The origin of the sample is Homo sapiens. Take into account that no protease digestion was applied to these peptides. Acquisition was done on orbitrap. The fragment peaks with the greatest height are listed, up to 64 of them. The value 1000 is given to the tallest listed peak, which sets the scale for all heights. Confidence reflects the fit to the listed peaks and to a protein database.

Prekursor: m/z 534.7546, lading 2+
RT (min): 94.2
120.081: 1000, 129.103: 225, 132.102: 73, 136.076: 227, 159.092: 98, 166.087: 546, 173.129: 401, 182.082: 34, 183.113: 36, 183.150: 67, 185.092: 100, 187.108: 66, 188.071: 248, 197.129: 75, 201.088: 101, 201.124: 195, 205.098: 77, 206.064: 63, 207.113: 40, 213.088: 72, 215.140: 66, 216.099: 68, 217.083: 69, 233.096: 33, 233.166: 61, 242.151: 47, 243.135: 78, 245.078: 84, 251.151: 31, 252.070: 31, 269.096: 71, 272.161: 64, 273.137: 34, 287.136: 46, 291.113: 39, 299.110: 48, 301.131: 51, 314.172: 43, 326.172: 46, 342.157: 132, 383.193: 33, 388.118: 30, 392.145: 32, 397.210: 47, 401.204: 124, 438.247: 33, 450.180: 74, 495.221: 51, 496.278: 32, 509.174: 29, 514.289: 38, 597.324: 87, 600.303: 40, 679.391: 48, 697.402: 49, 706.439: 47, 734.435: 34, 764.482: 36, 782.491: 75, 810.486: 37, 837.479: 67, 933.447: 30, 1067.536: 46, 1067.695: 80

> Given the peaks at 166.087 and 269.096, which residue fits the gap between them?
The match is cysteine (C): gap 103.009, residue mass 103.009.

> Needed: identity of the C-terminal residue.
Phenylalanine, written F.

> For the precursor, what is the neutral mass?
Multiplying (m/z − 1.00728) by 2 gives a neutral mass of 1067.495 Da.

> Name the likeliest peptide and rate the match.
1. TVAEITNACF (confidence 0.99)

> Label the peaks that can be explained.
mz,ion
120.081,immonium F
166.087,y1
173.129,a2
183.113,b2-H2O
197.129,internal-IT-H2O
201.088,internal-AE
201.124,b2
215.140,internal-IT
216.099,internal-TN
243.135,internal-EI
269.096,y2
272.161,b3
287.136,internal-TNA
314.172,internal-AEI
383.193,b4-H2O
401.204,b4
496.278,b5-H2O
514.289,b5
597.324,b6-H2O

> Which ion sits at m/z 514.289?
That peak, m/z 514.289, is b5: the first 5 residues (TVAEI), charge 1+.